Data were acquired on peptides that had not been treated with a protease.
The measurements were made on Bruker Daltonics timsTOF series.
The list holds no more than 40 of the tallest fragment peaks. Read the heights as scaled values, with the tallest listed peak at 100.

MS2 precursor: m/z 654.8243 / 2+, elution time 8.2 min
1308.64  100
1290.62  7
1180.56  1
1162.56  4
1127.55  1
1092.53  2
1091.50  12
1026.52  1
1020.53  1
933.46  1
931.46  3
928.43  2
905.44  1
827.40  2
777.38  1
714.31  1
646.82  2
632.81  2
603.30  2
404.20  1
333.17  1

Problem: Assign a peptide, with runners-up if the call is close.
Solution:
* YTIGRDAQADAK (almost certain, 99%)

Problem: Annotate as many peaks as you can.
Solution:
- p, 1308.64
- b(10), 1091.50
- b(11), 1162.56
- y(9), 931.46
- y(6), 603.30
- y(3), 333.17
- b(7), 777.38
- b(8), 905.44
- y(11)-H2O, 1127.55
- y(10)-H2O, 1026.52
- y(4), 404.20

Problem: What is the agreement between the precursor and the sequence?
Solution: Theoretical m/z = 654.8308, thus error = -9.9 ppm.

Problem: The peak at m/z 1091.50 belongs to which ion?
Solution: You are looking at b(10) at m/z 1091.50, which corresponds to the first 10 residues (YTIGRDAQAD), charge 1+.